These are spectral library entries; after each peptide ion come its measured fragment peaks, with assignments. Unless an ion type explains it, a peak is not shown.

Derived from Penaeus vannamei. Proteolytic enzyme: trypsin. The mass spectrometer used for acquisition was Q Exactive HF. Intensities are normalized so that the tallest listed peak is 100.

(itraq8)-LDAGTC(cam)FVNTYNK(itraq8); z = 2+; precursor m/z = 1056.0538
- 136.076 10 "immonium Y"
- 305.209 40 "whole tag"
- 390.302 17 "a1"
- 418.294 62 "b1"
- 451.315 47 "y1"
- 533.321 100 "b2"
- 565.358 26 "y2"
- 604.357 27 "b3"
- 661.385 16 "b4"
- 728.422 16 "y3"
- 744.413 7 "b5-H2O"
- 762.425 7 "b5"
- 829.468 12 "y4"
- 894.467 6 "a6"
- 922.458 15 "b6"
- 943.513 17 "y5"
- 1041.532 7 "a7"
- 1047.036 6 "p-H2O++"
- 1069.520 18 "b7"
- 1168.605 14 "b8"
- 1282.639 9 "b9"
- 1578.771 8 "y11"
Match confidence: secure

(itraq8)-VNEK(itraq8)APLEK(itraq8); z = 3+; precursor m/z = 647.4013
- 404.277 63 "b1"
- 451.314 100 "y1"
- 518.319 15 "b2"
- 540.335 30 "b4++"
- 562.353 19 "y2-H2O"
- 575.854 46 "b5++"
- 580.362 17 "y2"
- 619.375 14 "a3"
- 768.961 14 "y8++"
- 790.496 50 "y4"
Match confidence: secure

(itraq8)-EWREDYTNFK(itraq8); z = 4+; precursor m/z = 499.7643
- 102.055 9 "immonium E"
- 136.076 43 "immonium Y"
- 159.092 9 "immonium W"
- 299.695 5 "y2++"
- 305.210 19 "whole tag"
- 434.253 15 "b1"
- 451.316 87 "y1"
- 510.756 100 "b5++"
- 592.287 21 "b6++"
- 598.392 11 "y2"
- 633.808 18 "b7-H2O++"
- 642.813 11 "b7++"
- 691.329 6 "b8-NH3++"
- 695.408 7 "y3-NH3"
- 699.832 28 "b8++"
- 773.370 9 "b9++"
Match confidence: secure

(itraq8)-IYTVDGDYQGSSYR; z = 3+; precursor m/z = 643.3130
- 101.071 20 "immonium Q"
- 136.076 69 "immonium Y"
- 158.093 18 "y1-NH3"
- 175.119 100 "y1"
- 569.261 35 "y5"
- 581.356 24 "b2"
- 664.390 17 "b3-H2O"
- 682.411 20 "b3"
- 697.319 23 "y6"
- 860.390 37 "y7"
- 1032.443 27 "y9"
- 1147.466 50 "y10"
Match confidence: secure

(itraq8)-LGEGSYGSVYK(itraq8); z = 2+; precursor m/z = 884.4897
- 136.076 26 "immonium Y"
- 390.298 18 "a1"
- 418.293 100 "b1"
- 451.315 96 "y1"
- 475.315 40 "b2"
- 604.360 32 "b3"
- 614.380 33 "y2"
- 661.388 12 "b4"
- 748.414 17 "b5"
- 857.502 16 "y5"
- 875.484 12 "p-H2O++"
- 911.476 10 "b6"
- 1037.514 17 "b8-H2O"
- 1055.535 16 "b8"
- 1136.582 9 "b9-H2O"
- 1154.591 12 "b9"
- 1164.627 15 "y8"
- 1317.670 13 "b10"
- 1350.686 21 "y10"
Match confidence: secure

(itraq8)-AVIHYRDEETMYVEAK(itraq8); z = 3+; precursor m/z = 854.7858
- 110.071 26 "immonium H"
- 136.076 30 "immonium Y"
- 376.247 100 "b1"
- 447.321 12 "a2"
- 451.315 67 "y1"
- 475.316 59 "b2"
- 522.354 50 "y2"
- 580.333 19 "b7++"
- 588.401 30 "b3"
- 644.853 15 "b8++"
- 651.397 33 "y3"
- 709.373 21 "b9++"
- 725.462 11 "b4"
- 750.471 26 "y4"
- 750.889 18 "b10-H2O++"
- 751.361 15 "y10-NH3++"
- 759.893 25 "b10++"
- 816.418 16 "b11-H2O++"
- 825.417 54 "b11++"
- 906.948 53 "b12++"
- 913.532 16 "y5"
- 956.483 27 "b13++"
- 1021.001 29 "b14++"
- 1044.524 18 "y14++"
- 1056.528 12 "b15++"
- 1094.054 22 "y15++"
Match confidence: secure